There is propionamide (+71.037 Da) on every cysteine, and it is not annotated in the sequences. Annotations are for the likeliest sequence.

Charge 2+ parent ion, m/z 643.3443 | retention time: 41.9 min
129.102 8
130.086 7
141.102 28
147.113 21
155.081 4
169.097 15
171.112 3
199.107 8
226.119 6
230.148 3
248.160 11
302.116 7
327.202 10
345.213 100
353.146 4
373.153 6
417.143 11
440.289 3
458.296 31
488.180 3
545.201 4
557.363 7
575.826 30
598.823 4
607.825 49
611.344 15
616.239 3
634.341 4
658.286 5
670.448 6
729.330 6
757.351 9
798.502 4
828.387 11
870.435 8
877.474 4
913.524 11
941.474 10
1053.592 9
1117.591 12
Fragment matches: 147.113 -> y1, 248.160 -> y2, 345.213 -> y3, 458.296 -> y4, 557.363 -> y5, 670.448 -> y6, 798.502 -> y7, 1117.591 -> y10, 607.825 -> y11^2, 169.097 -> b2, 226.119 -> b3, 373.153 -> b4, 488.180 -> b5, 616.239 -> b6, 828.387 -> b8, 941.474 -> b9, 129.102 -> y1-H2O, 130.086 -> y1-NH3, 230.148 -> y2-H2O, 327.202 -> y3-H2O, 440.289 -> y4-H2O, 1053.592 -> y10-CH4SO, 575.826 -> y11-CH4SO^2, 598.823 -> y11-H2O^2, 877.474 -> b9-CH4SO, 141.102 -> a2, 611.344 -> p-CH4SO^2, 634.341 -> p-H2O^2, 155.081 -> internal PG, 171.112 -> internal PT-CO, 199.107 -> internal PT, 302.116 -> internal PGM(ox), 417.143 -> internal PGM(ox)D, 545.201 -> internal PGM(ox)DQ, 658.286 -> internal PGM(ox)DQL
Proposed sequence: APGM(ox)DQLVLPTK
Assignment confidence: near certain
PTMs: oxidation on M4
Precursor error: -0.6 ppm
Intensity explained: 92%
Bonds covered: 11 of 11
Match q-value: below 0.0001
Protein: Mitochondrial amidoxime reducing component 2 (MTARC2, Q1LZH1)
Position in protein: 127-138
Organism: Bos taurus

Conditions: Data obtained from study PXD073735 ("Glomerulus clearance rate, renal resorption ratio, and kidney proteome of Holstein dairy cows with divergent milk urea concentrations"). The specimen is from Bos taurus. Recorded for this sample: strain: German Holstein; material: kidney cortex and medulla; medium: total mixed ration, 15% crude protein. Digestion of the proteins employed trypsin. The measurements were made on Q Exactive HF.